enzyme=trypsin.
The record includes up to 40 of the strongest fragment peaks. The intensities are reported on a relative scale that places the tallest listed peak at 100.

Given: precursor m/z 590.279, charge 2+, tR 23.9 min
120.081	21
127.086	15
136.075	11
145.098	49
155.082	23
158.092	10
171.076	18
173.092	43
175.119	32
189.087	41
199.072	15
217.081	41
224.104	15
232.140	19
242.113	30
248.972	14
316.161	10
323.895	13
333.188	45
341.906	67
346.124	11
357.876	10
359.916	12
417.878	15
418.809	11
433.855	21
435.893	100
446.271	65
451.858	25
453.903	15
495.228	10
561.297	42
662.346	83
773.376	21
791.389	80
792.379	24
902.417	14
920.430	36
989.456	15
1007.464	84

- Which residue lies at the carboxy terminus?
  R (arginine).

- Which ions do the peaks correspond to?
  175.119 → y1
232.140 → y2
333.188 → y3
446.271 → y4
561.297 → y5
662.346 → y6
791.389 → y7
920.430 → y8
1007.464 → y9
173.092 → b2
158.092 → y1-NH3
316.161 → y3-NH3
773.376 → y7-H2O
902.417 → y8-H2O
989.456 → y9-H2O
495.228 → y9-H2O 2+
155.082 → b2-H2O
242.113 → b3-H2O
145.098 → a2
171.076 → int(TS-H2O)
189.087 → int(TS)
199.072 → int(SE-H2O)
217.081 → int(SE)
346.124 → int(SEE)

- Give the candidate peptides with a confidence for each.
  ATSEETDITGR
Probability: 99%